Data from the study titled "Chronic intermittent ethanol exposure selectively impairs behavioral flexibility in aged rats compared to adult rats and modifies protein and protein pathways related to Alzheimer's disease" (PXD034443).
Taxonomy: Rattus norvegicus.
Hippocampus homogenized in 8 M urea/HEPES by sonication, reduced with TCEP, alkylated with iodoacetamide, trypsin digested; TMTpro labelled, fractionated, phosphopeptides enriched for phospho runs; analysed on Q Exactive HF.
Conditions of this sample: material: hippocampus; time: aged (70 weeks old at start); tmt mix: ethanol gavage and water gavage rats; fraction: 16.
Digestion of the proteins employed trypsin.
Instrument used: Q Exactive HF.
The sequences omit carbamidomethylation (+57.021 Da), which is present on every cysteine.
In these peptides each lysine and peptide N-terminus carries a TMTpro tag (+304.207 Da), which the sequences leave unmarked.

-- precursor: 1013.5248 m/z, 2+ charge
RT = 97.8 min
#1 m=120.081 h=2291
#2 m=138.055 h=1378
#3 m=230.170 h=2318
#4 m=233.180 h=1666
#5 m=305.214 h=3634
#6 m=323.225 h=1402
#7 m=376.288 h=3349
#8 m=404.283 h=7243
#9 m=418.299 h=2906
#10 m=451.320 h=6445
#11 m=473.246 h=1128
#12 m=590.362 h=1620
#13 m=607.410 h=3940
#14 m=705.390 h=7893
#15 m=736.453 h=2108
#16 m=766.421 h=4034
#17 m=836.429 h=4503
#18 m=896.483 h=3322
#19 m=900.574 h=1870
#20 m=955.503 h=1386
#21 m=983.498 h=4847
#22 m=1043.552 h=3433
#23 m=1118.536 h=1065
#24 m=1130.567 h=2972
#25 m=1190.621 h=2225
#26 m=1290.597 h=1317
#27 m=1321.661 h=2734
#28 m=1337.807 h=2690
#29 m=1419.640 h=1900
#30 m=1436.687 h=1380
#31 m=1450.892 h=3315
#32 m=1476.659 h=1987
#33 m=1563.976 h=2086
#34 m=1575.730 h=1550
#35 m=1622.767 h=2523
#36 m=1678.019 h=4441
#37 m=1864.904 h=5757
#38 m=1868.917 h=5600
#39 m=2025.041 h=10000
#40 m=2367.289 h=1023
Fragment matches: y1 451.320; y3 607.410; y4 736.453; y5 896.483; y6 1043.552; y7 1190.621; y8 1321.661; y9 1436.687; y10 1622.767; b1 404.283; b2 590.362; b3 705.390; b4 836.429; b5 983.498; b6 1130.567; b7 1290.597; b8 1419.640; b9 1476.659; b10 1575.730; a1 376.288; a5 955.503; immonium F 120.081; whole tag 305.214
Proposed sequence: VWDMFFCEGVK (0.99)
Calculated mass: 2025.0349 Da
Mass error: +0.1 ppm
Share of listed intensity explained: 59%
Bond coverage: 10 of 10
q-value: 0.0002
Precursor neutral mass: 2025.035 Da
Order not shown by the fragments: none